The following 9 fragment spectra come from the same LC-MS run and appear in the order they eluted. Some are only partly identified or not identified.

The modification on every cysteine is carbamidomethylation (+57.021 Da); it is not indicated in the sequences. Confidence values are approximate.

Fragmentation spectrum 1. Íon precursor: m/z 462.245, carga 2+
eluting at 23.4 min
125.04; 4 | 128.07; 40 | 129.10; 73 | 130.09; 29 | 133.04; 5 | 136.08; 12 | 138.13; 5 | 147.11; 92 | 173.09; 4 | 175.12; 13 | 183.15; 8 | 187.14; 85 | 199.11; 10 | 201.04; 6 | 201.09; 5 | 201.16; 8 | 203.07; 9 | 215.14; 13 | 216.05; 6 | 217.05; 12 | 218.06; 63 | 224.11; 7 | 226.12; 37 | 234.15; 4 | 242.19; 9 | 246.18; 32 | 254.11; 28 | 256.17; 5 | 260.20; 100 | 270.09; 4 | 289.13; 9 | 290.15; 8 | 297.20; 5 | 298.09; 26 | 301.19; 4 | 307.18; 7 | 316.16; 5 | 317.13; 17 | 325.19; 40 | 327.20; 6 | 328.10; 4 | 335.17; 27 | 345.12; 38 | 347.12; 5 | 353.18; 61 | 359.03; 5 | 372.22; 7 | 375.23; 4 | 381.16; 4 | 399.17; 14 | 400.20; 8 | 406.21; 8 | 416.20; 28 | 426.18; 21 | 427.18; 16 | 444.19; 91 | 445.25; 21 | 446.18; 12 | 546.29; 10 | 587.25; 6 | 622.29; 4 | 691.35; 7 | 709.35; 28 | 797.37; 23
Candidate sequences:
- TLYTPNSK | 0.95
Chemical formula: C41H66N10O14
Protein's organism: Dicentrarchus labrax
Identified fragments:
125.04; 4 none | 128.07; 40 none | 129.10; 73 y1-H2O+ | 130.09; 29 y1-NH3+ | 133.04; 5 none | 136.08; 12 immonium Y | 138.13; 5 none | 147.11; 92 y1+ | 173.09; 4 none | 175.12; 13 none | 183.15; 8 none | 187.14; 85 a2+ | 199.11; 10 none | 201.04; 6 none | 201.09; 5 none | 201.16; 8 none | 203.07; 9 none | 215.14; 13 b2+ | 216.05; 6 none | 217.05; 12 none | 218.06; 63 none | 224.11; 7 none | 226.12; 37 none | 234.15; 4 y2+ | 242.19; 9 none | 246.18; 32 none | 254.11; 28 none | 256.17; 5 none | 260.20; 100 none | 270.09; 4 none | 289.13; 9 none | 290.15; 8 none | 297.20; 5 none | 298.09; 26 none | 301.19; 4 none | 307.18; 7 none | 316.16; 5 none | 317.13; 17 none | 325.19; 40 none | 327.20; 6 none | 328.10; 4 none | 335.17; 27 none | 345.12; 38 none | 347.12; 5 none | 353.18; 61 none | 359.03; 5 none | 372.22; 7 none | 375.23; 4 none | 381.16; 4 none | 399.17; 14 none | 400.20; 8 none | 406.21; 8 none | 416.20; 28 none | 426.18; 21 none | 427.18; 16 none | 444.19; 91 none | 445.25; 21 none | 446.18; 12 none | 546.29; 10 y5+ | 587.25; 6 none | 622.29; 4 none | 691.35; 7 none | 709.35; 28 y6+ | 797.37; 23 none

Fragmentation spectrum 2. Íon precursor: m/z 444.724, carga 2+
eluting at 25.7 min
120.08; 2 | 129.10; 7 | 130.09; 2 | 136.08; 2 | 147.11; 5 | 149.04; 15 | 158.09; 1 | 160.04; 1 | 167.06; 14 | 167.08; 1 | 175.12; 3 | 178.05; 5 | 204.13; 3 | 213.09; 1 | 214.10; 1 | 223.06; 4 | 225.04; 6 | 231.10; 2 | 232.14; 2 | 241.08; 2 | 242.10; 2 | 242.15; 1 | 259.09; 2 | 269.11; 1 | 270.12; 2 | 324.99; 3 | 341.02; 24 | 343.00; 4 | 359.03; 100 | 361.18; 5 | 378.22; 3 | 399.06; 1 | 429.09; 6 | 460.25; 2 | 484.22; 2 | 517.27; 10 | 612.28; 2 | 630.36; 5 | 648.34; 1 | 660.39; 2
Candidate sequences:
- EELGVEGR | 0.90
Chemical formula: C36H61N11O15
Identified fragments:
120.08; 2 none | 129.10; 7 none | 130.09; 2 none | 136.08; 2 none | 147.11; 5 none | 149.04; 15 none | 158.09; 1 y1-NH3+ | 160.04; 1 none | 167.06; 14 none | 167.08; 1 none | 175.12; 3 y1+ | 178.05; 5 none | 204.13; 3 none | 213.09; 1 none | 214.10; 1 none | 223.06; 4 none | 225.04; 6 none | 231.10; 2 a2+ | 232.14; 2 y2+ | 241.08; 2 b2-H2O+ | 242.10; 2 none | 242.15; 1 none | 259.09; 2 b2+ | 269.11; 1 none | 270.12; 2 none | 324.99; 3 none | 341.02; 24 none | 343.00; 4 none | 359.03; 100 none | 361.18; 5 y3+ | 378.22; 3 none | 399.06; 1 none | 429.09; 6 none | 460.25; 2 y4+ | 484.22; 2 none | 517.27; 10 y5+ | 612.28; 2 none | 630.36; 5 y6+ | 648.34; 1 none | 660.39; 2 none

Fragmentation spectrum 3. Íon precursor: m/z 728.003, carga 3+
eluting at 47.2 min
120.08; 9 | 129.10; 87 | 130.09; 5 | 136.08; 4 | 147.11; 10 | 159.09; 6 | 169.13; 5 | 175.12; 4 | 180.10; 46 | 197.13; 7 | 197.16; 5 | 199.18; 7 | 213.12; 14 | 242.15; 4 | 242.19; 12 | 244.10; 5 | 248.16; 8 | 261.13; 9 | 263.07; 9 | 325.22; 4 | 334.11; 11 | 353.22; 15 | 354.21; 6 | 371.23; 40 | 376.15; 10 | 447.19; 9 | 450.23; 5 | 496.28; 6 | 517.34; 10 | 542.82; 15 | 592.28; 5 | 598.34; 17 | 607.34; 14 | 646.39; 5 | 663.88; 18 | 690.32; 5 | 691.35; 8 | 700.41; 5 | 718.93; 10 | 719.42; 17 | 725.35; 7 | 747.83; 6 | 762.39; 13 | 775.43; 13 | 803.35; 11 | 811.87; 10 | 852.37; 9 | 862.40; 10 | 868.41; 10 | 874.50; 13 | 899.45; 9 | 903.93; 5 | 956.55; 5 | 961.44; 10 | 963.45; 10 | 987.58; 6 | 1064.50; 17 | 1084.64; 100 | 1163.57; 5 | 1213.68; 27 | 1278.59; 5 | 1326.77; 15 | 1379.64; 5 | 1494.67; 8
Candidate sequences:
- IM[Oxidation]DALQDTDVTTHNDFTTK | 0.99
Chemical formula: C91H144N24O36S
Protein's organism: Dicentrarchus labrax
Identified fragments:
120.08; 9 immonium F | 129.10; 87 y1-H2O+ | 130.09; 5 y1-NH3+ | 136.08; 4 none | 147.11; 10 y1+ | 159.09; 6 none | 169.13; 5 none | 175.12; 4 none | 180.10; 46 none | 197.13; 7 b2-CH4SO+ | 197.16; 5 none | 199.18; 7 none | 213.12; 14 none | 242.15; 4 none | 242.19; 12 none | 244.10; 5 none | 248.16; 8 y2+ | 261.13; 9 b2+ | 263.07; 9 none | 325.22; 4 none | 334.11; 11 M[Oxidation]DA internal | 353.22; 15 none | 354.21; 6 none | 371.23; 40 none | 376.15; 10 b3+ | 447.19; 9 b4+ | 450.23; 5 none | 496.28; 6 y4+ | 517.34; 10 none | 542.82; 15 none | 592.28; 5 none | 598.34; 17 none | 607.34; 14 none | 646.39; 5 none | 663.88; 18 none | 690.32; 5 y12++ | 691.35; 8 none | 700.41; 5 none | 718.93; 10 none | 719.42; 17 none | 725.35; 7 y6+ | 747.83; 6 y13++ | 762.39; 13 none | 775.43; 13 none | 803.35; 11 b7+ | 811.87; 10 y14++ | 852.37; 9 none | 862.40; 10 y7+ | 868.41; 10 y15++ | 874.50; 13 none | 899.45; 9 none | 903.93; 5 y16++ | 956.55; 5 none | 961.44; 10 y17++ | 963.45; 10 y8+ | 987.58; 6 none | 1064.50; 17 y9+ | 1084.64; 100 none | 1163.57; 5 y10+ | 1213.68; 27 none | 1278.59; 5 y11+ | 1326.77; 15 none | 1379.64; 5 y12+ | 1494.67; 8 y13+

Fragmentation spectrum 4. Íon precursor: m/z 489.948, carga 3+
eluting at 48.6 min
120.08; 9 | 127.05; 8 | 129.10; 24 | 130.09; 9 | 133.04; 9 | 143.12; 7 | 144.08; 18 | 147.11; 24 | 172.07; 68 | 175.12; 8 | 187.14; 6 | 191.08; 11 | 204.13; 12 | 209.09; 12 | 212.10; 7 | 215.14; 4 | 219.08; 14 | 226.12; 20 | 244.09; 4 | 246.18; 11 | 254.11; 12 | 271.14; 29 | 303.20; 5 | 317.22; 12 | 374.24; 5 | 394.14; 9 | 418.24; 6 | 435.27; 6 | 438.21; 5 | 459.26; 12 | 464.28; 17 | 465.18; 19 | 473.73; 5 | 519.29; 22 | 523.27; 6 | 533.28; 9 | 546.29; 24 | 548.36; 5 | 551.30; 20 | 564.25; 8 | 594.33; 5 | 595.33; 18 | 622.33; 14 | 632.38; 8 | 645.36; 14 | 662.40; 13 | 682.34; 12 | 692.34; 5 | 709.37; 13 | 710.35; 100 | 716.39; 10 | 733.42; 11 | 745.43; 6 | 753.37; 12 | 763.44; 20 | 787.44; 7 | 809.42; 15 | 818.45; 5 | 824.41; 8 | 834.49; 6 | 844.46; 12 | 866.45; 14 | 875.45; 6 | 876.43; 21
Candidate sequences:
- HTVAGGVLTLTSVGR | 0.90
Chemical formula: C63H110N20O20
Protein's organism: Dicentrarchus labrax
Identified fragments:
120.08; 9 none | 127.05; 8 none | 129.10; 24 none | 130.09; 9 none | 133.04; 9 none | 143.12; 7 none | 144.08; 18 none | 147.11; 24 none | 172.07; 68 none | 175.12; 8 y1+ | 187.14; 6 none | 191.08; 11 none | 204.13; 12 none | 209.09; 12 none | 212.10; 7 none | 215.14; 4 none | 219.08; 14 none | 226.12; 20 none | 244.09; 4 none | 246.18; 11 none | 254.11; 12 none | 271.14; 29 none | 303.20; 5 none | 317.22; 12 none | 374.24; 5 none | 394.14; 9 none | 418.24; 6 y4+ | 435.27; 6 none | 438.21; 5 none | 459.26; 12 none | 464.28; 17 y9-H2O++ | 465.18; 19 none | 473.73; 5 none | 519.29; 22 y5+ | 523.27; 6 b6+ | 533.28; 9 none | 546.29; 24 none | 548.36; 5 none | 551.30; 20 none | 564.25; 8 none | 594.33; 5 none | 595.33; 18 none | 622.33; 14 b7+ | 632.38; 8 y6+ | 645.36; 14 none | 662.40; 13 none | 682.34; 12 none | 692.34; 5 none | 709.37; 13 none | 710.35; 100 none | 716.39; 10 y7-NH3+ | 733.42; 11 y7+ | 745.43; 6 none | 753.37; 12 none | 763.44; 20 none | 787.44; 7 none | 809.42; 15 none | 818.45; 5 b9-H2O+ | 824.41; 8 none | 834.49; 6 none | 844.46; 12 none | 866.45; 14 none | 875.45; 6 none | 876.43; 21 none
Probably mixed in: AHGATIMAAVGDAVGK (3+, m/z 490.26): y1+ 147.11, y2+ 204.13, y3+ 303.20, y4+ 374.24, y6+ 546.29, b6+ 551.30, y7+ 645.36, b7+ 682.34, y9+ 787.44, b9+ 824.41

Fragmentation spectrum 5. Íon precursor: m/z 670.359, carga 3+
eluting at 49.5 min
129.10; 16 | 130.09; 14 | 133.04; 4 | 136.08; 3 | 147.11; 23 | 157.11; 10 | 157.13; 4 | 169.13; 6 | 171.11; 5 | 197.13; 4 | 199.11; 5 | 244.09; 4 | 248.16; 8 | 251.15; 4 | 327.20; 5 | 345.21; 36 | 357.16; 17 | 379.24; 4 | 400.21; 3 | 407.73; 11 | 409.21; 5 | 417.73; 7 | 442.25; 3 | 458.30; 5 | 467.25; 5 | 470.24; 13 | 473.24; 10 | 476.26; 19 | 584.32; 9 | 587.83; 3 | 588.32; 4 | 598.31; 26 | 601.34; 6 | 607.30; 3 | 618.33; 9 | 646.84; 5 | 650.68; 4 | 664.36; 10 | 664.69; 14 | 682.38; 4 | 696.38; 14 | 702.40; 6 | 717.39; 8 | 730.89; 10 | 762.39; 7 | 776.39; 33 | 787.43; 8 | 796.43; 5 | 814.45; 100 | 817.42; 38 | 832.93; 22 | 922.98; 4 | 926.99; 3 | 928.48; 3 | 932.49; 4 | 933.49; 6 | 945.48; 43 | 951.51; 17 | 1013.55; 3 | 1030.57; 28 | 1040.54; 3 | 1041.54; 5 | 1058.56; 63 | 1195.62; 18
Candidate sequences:
- RPVTFTDQIHPVCLPTK | 0.99
Chemical formula: C90H145N25O25S
Protein's organism: Dicentrarchus labrax
Identified fragments:
129.10; 16 y1-H2O+ | 130.09; 14 y1-NH3+ | 133.04; 4 immonium C(cam) | 136.08; 3 none | 147.11; 23 y1+ | 157.11; 10 none | 157.13; 4 none | 169.13; 6 PV-CO internal | 171.11; 5 PT-CO internal | 197.13; 4 PV internal | 199.11; 5 PT internal | 244.09; 4 DQ internal | 248.16; 8 y2+ | 251.15; 4 IH internal | 327.20; 5 y3-H2O+ | 345.21; 36 y3+ | 357.16; 17 PVC internal | 379.24; 4 none | 400.21; 3 b7-H2O++ | 407.73; 11 y7++ | 409.21; 5 b7++ | 417.73; 7 none | 442.25; 3 none | 458.30; 5 y4+ | 467.25; 5 y8-H2O++ | 470.24; 13 PVCL internal | 473.24; 10 b8++ | 476.26; 19 y8++ | 584.32; 9 b5-NH3+ | 587.83; 3 y10-H2O++ | 588.32; 4 y10-NH3++ | 598.31; 26 b10++ | 601.34; 6 b5+ | 607.30; 3 none | 618.33; 9 y5+ | 646.84; 5 b11++ | 650.68; 4 none | 664.36; 10 prec-H2O+++ | 664.69; 14 prec-NH3+++ | 682.38; 4 none | 696.38; 14 b12++ | 702.40; 6 b6+ | 717.39; 8 y6+ | 730.89; 10 none | 762.39; 7 none | 776.39; 33 b13++ | 787.43; 8 none | 796.43; 5 y7-H2O+ | 814.45; 100 y7+ | 817.42; 38 b7+ | 832.93; 22 b14++ | 922.98; 4 b16-H2O++ | 926.99; 3 y16++ | 928.48; 3 none | 932.49; 4 none | 933.49; 6 y8-H2O+ | 945.48; 43 b8+ | 951.51; 17 y8+ | 1013.55; 3 none | 1030.57; 28 a9+ | 1040.54; 3 b9-H2O+ | 1041.54; 5 b9-NH3+ | 1058.56; 63 b9+ | 1195.62; 18 b10+

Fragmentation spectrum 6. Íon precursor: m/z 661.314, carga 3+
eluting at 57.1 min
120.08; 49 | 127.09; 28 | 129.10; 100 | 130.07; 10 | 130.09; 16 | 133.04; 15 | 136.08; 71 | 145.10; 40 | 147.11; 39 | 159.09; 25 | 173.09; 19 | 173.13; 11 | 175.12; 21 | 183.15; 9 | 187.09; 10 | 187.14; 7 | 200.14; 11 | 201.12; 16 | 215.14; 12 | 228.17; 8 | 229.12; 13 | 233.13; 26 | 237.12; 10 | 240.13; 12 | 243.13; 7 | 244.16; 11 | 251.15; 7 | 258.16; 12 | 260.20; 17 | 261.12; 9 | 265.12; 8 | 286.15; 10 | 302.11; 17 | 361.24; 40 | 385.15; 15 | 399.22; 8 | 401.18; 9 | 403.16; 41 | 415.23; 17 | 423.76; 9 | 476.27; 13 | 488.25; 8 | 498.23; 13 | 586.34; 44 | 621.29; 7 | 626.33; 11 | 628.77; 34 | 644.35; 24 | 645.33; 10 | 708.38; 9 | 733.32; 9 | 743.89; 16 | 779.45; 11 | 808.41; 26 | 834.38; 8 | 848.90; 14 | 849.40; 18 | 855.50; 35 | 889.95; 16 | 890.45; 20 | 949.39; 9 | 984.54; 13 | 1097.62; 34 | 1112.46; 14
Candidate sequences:
- VWDIVEKYDTGCTPGGGK | 0.90
Chemical formula: C87H132N22O29S
Protein's organism: Dicentrarchus labrax
Identified fragments:
120.08; 49 none | 127.09; 28 none | 129.10; 100 y1-H2O+ | 130.07; 10 none | 130.09; 16 y1-NH3+ | 133.04; 15 immonium C(cam) | 136.08; 71 immonium Y | 145.10; 40 none | 147.11; 39 y1+ | 159.09; 25 immonium W | 173.09; 19 none | 173.13; 11 none | 175.12; 21 none | 183.15; 9 none | 187.09; 10 none | 187.14; 7 none | 200.14; 11 none | 201.12; 16 none | 215.14; 12 none | 228.17; 8 none | 229.12; 13 none | 233.13; 26 none | 237.12; 10 none | 240.13; 12 none | 243.13; 7 none | 244.16; 11 none | 251.15; 7 none | 258.16; 12 a2+ | 260.20; 17 none | 261.12; 9 none | 265.12; 8 none | 286.15; 10 b2+ | 302.11; 17 none | 361.24; 40 none | 385.15; 15 none | 399.22; 8 none | 401.18; 9 b3+ | 403.16; 41 none | 415.23; 17 y5+ | 423.76; 9 none | 476.27; 13 none | 488.25; 8 none | 498.23; 13 none | 586.34; 44 none | 621.29; 7 none | 626.33; 11 none | 628.77; 34 none | 644.35; 24 none | 645.33; 10 none | 708.38; 9 none | 733.32; 9 y8+ | 743.89; 16 none | 779.45; 11 none | 808.41; 26 none | 834.38; 8 y9+ | 848.90; 14 y16++ | 849.40; 18 y16++ isotope | 855.50; 35 none | 889.95; 16 none | 890.45; 20 none | 949.39; 9 y10+ | 984.54; 13 none | 1097.62; 34 none | 1112.46; 14 y11+

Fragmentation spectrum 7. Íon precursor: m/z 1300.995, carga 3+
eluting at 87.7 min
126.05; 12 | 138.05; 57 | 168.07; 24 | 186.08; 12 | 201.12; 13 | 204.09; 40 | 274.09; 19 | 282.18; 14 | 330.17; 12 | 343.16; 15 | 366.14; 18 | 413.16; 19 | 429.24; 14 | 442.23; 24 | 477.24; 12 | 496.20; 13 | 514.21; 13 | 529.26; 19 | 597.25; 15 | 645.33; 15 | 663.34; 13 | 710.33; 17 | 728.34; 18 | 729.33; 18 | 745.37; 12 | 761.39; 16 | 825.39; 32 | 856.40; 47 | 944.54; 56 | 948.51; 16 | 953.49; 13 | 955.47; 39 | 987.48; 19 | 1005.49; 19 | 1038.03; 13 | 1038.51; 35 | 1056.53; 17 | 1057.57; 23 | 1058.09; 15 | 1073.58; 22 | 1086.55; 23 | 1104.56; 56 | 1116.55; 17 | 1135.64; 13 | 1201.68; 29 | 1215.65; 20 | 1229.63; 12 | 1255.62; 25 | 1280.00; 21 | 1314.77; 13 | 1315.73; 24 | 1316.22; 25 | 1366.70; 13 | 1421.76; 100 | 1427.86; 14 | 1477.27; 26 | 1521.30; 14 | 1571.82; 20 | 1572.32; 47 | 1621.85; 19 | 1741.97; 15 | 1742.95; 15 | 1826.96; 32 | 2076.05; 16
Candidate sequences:
- FYSTQTRPQSLFSLAVPSESNAFLLYKPSM[Oxidation]GVYR | 0.60
Identified fragments:
126.05; 12 none | 138.05; 57 none | 168.07; 24 none | 186.08; 12 none | 201.12; 13 none | 204.09; 40 none | 274.09; 19 none | 282.18; 14 none | 330.17; 12 none | 343.16; 15 none | 366.14; 18 none | 413.16; 19 none | 429.24; 14 none | 442.23; 24 none | 477.24; 12 y4-NH3+ | 496.20; 13 none | 514.21; 13 none | 529.26; 19 none | 597.25; 15 none | 645.33; 15 none | 663.34; 13 y11-NH3++ | 710.33; 17 y6-H2O+ | 728.34; 18 y6+ | 729.33; 18 none | 745.37; 12 none | 761.39; 16 y7-CH4SO+ | 825.39; 32 y7+ | 856.40; 47 none | 944.54; 56 none | 948.51; 16 none | 953.49; 13 y8+ | 955.47; 39 none | 987.48; 19 none | 1005.49; 19 none | 1038.03; 13 y18++ | 1038.51; 35 none | 1056.53; 17 none | 1057.57; 23 none | 1058.09; 15 none | 1073.58; 22 none | 1086.55; 23 none | 1104.56; 56 none | 1116.55; 17 y9+ | 1135.64; 13 none | 1201.68; 29 none | 1215.65; 20 none | 1229.63; 12 y10+ | 1255.62; 25 none | 1280.00; 21 none | 1314.77; 13 none | 1315.73; 24 none | 1316.22; 25 none | 1366.70; 13 none | 1421.76; 100 none | 1427.86; 14 none | 1477.27; 26 none | 1521.30; 14 none | 1571.82; 20 none | 1572.32; 47 none | 1621.85; 19 b29-H2O++ | 1741.97; 15 none | 1742.95; 15 none | 1826.96; 32 b16+ | 2076.05; 16 none

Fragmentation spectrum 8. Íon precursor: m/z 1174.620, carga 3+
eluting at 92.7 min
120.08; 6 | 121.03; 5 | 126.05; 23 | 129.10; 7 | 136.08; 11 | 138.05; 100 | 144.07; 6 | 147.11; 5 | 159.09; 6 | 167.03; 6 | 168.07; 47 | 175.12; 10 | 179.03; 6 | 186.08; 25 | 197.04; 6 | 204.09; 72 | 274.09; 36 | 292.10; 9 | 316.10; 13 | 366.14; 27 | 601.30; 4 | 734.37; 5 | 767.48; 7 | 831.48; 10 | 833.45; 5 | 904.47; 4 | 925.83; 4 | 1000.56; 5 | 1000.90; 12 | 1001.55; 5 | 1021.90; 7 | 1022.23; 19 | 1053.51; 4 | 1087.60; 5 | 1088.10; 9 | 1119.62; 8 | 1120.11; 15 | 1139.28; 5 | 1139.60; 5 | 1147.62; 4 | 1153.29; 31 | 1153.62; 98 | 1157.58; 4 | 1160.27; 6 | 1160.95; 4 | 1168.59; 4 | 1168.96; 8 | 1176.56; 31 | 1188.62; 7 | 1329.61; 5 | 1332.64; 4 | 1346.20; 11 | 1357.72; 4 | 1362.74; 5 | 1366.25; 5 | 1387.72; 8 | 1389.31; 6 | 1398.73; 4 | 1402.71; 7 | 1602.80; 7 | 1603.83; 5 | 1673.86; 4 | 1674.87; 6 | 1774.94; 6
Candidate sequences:
- TNQDGLVALSAVDSGLFTLRPTYRDPVTM[Oxidation]VLR | 0.60
Identified fragments:
120.08; 6 immonium F | 121.03; 5 none | 126.05; 23 none | 129.10; 7 none | 136.08; 11 immonium Y | 138.05; 100 none | 144.07; 6 none | 147.11; 5 none | 159.09; 6 none | 167.03; 6 none | 168.07; 47 none | 175.12; 10 y1+ | 179.03; 6 none | 186.08; 25 none | 197.04; 6 none | 204.09; 72 none | 274.09; 36 none | 292.10; 9 none | 316.10; 13 none | 366.14; 27 none | 601.30; 4 none | 734.37; 5 none | 767.48; 7 y7-CH4SO+ | 831.48; 10 y7+ | 833.45; 5 none | 904.47; 4 none | 925.83; 4 none | 1000.56; 5 none | 1000.90; 12 none | 1001.55; 5 none | 1021.90; 7 none | 1022.23; 19 none | 1053.51; 4 b11-NH3+ | 1087.60; 5 y19-CH4SO++ | 1088.10; 9 y19-CH4SO++ isotope | 1119.62; 8 y19++ | 1120.11; 15 b22-H2O++ | 1139.28; 5 none | 1139.60; 5 none | 1147.62; 4 none | 1153.29; 31 prec-CH4SO+++ | 1153.62; 98 prec-CH4SO+++ isotope | 1157.58; 4 none | 1160.27; 6 none | 1160.95; 4 none | 1168.59; 4 y20-NH3++ | 1168.96; 8 prec-NH3+++ | 1176.56; 31 none | 1188.62; 7 none | 1329.61; 5 none | 1332.64; 4 none | 1346.20; 11 b25++ | 1357.72; 4 none | 1362.74; 5 none | 1366.25; 5 none | 1387.72; 8 none | 1389.31; 6 none | 1398.73; 4 none | 1402.71; 7 none | 1602.80; 7 none | 1603.83; 5 none | 1673.86; 4 none | 1674.87; 6 none | 1774.94; 6 none

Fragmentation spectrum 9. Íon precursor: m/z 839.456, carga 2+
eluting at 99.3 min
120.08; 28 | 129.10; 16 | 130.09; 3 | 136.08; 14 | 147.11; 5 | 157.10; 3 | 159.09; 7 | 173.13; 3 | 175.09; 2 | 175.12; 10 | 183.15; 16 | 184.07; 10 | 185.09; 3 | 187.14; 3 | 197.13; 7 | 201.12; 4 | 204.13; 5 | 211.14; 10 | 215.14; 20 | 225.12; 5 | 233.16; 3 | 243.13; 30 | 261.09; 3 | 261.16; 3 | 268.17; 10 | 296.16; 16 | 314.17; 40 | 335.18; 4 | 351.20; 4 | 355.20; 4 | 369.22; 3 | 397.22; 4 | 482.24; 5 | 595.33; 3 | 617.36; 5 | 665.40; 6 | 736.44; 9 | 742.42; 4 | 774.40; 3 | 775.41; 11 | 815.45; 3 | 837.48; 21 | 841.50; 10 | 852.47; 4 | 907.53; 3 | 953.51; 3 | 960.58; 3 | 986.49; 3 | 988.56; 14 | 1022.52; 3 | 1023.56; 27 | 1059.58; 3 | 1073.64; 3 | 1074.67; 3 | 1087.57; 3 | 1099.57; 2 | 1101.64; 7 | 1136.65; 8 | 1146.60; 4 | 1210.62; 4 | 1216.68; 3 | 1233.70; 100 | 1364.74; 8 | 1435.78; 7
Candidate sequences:
- ELAMPLWTAYTLLR | 0.99
Chemical formula: C79H124N18O20S
Identified fragments:
120.08; 28 none | 129.10; 16 none | 130.09; 3 none | 136.08; 14 immonium Y | 147.11; 5 none | 157.10; 3 none | 159.09; 7 immonium W | 173.13; 3 none | 175.09; 2 none | 175.12; 10 y1+ | 183.15; 16 PL-CO internal | 184.07; 10 none | 185.09; 3 none | 187.14; 3 none | 197.13; 7 none | 201.12; 4 none | 204.13; 5 none | 211.14; 10 PL internal | 215.14; 20 a2+ | 225.12; 5 b2-H2O+ | 233.16; 3 none | 243.13; 30 b2+ | 261.09; 3 none | 261.16; 3 none | 268.17; 10 none | 296.16; 16 b3-H2O+ | 314.17; 40 b3+ | 335.18; 4 none | 351.20; 4 none | 355.20; 4 none | 369.22; 3 none | 397.22; 4 PLW internal | 482.24; 5 none | 595.33; 3 none | 617.36; 5 y10++ | 665.40; 6 y5+ | 736.44; 9 y6+ | 742.42; 4 none | 774.40; 3 none | 775.41; 11 none | 815.45; 3 none | 837.48; 21 y7+ | 841.50; 10 none | 852.47; 4 none | 907.53; 3 none | 953.51; 3 none | 960.58; 3 none | 986.49; 3 none | 988.56; 14 none | 1022.52; 3 none | 1023.56; 27 y8+ | 1059.58; 3 none | 1073.64; 3 none | 1074.67; 3 none | 1087.57; 3 none | 1099.57; 2 none | 1101.64; 7 none | 1136.65; 8 y9+ | 1146.60; 4 none | 1210.62; 4 none | 1216.68; 3 y10-NH3+ | 1233.70; 100 y10+ | 1364.74; 8 y11+ | 1435.78; 7 y12+

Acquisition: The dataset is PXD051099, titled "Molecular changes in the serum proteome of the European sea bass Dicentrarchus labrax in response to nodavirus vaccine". The sample derives from Dicentrarchus labrax. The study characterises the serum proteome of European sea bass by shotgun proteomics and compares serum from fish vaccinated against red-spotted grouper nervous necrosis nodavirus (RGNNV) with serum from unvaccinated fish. Experimental condition: material: blood serum. Peptides were generated by digestion with trypsin. Mass spectrometer: Orbitrap Exploris 480.